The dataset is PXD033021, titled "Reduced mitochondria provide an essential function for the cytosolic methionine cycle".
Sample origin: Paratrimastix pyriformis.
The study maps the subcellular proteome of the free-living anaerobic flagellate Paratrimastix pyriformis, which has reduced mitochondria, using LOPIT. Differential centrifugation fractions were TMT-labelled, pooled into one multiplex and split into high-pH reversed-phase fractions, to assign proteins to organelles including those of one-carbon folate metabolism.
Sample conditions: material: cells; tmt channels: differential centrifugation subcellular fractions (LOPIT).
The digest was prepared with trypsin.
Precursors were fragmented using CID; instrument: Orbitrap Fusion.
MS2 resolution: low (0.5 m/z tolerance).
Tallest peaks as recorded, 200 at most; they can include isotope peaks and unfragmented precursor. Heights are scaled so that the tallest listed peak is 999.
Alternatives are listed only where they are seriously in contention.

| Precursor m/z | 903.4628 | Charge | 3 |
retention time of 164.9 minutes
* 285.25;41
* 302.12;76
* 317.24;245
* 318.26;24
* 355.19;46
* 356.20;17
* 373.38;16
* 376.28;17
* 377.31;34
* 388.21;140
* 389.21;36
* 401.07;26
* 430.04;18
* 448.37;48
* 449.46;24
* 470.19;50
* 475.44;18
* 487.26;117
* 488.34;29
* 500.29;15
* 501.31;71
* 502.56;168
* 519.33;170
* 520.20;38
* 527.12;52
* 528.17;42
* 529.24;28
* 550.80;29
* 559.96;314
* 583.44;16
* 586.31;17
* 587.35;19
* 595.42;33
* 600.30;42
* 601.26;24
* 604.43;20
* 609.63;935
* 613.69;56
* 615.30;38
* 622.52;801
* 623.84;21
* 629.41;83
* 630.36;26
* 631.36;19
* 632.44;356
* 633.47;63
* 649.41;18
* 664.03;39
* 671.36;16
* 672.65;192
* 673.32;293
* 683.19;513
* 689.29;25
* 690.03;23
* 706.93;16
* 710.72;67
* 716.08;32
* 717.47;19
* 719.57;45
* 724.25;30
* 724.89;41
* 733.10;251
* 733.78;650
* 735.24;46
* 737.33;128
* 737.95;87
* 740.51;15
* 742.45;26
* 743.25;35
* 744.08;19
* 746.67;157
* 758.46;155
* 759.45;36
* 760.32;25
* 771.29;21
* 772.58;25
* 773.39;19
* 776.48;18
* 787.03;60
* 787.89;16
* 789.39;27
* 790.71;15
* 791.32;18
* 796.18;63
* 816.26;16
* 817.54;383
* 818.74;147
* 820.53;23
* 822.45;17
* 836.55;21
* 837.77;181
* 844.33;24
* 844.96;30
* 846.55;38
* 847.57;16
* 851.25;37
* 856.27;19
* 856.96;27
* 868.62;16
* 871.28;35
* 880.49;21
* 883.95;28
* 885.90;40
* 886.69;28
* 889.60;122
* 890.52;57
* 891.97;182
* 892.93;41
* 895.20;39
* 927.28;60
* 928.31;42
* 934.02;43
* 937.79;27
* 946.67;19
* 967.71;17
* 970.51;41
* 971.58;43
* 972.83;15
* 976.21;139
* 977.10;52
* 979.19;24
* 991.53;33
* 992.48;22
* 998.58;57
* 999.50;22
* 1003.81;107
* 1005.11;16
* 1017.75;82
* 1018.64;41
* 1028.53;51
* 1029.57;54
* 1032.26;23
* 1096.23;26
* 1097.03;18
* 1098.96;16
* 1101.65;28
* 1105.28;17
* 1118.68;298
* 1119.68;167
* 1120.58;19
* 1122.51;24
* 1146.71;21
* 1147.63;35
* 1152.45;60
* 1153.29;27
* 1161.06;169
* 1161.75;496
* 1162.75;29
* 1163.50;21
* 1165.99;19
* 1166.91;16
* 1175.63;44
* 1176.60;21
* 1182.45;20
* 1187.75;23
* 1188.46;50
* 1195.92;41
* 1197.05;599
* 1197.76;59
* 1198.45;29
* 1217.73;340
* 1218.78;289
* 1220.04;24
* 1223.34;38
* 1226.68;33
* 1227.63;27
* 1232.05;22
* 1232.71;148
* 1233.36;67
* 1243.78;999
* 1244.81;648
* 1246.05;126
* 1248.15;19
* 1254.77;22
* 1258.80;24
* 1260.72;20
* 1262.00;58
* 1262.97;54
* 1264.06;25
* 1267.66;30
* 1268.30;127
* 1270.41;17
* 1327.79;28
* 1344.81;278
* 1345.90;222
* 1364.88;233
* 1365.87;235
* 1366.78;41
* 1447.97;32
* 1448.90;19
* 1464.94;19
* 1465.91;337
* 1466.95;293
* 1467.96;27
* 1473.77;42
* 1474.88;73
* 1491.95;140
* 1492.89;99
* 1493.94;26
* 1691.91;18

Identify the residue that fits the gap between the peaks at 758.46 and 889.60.
The gap amounts to 131.14; the matching residue is methionine (M) at residue mass 131.04.

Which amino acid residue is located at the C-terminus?
R, arginine.

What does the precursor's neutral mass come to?
Take the m/z, subtract 1.00728, multiply what remains by 3, and you get 2707.367 Da.

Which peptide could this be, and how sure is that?
#1 [TMT6plex]-FAAIGQWDVFTPEQMEQLAAAR - confident

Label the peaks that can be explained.
317.24 is y3+ | 377.31 is b1+ | 388.21 is y4+ | 389.21 is y4+ 13C | 448.37 is b2+ | 502.56 is b7++ | 519.33 is b3+ | 520.20 is b3+ 13C | 559.96 is b8++ | 609.63 is b9++ | 622.52 is y11++ | 629.41 is y6+ | 630.36 is y6+ 13C | 632.44 is b4+ | 633.47 is b4+ 13C | 673.32 is y12++ | 683.19 is b10++ | 733.78 is b11++ | 746.67 is y13++ | 758.46 is y7+ | 759.45 is y7+ 13C | 817.54 is b6+ | 837.77 is b13-H2O++ | 889.60 is y8+ | 890.52 is y8+ 13C | 976.21 is b15++ | 1017.75 is y9+ | 1018.64 is y9+ 13C | 1101.65 is b8-NH3+ | 1118.68 is b8+ | 1119.68 is b8+ 13C | 1146.71 is y10+ | 1161.06 is b18++ | 1197.05 is b19++ | 1217.73 is b9+ | 1218.78 is b9+ 13C | 1243.78 is y11+ | 1244.81 is y11+ 13C | 1344.81 is y12+ | 1345.90 is y12+ 13C | 1364.88 is b10+ | 1365.87 is b10+ 13C | 1465.91 is b11+ | 1466.95 is b11+ 13C | 1491.95 is y13+ | 1492.89 is y13+ 13C | 1691.91 is b13+

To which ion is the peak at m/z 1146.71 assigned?
Identity of m/z 1146.71: y10+ - the last 10 residues (EQMEQLAAAR), charge 1+.

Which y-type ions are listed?
y3, y4, y6, y7, y8, y9, y10, y11, y12 and y13.

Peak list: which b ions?
b1, b2, b3, b4, b6, b7, b8, b9, b10, b11, b13, b15, b18 and b19.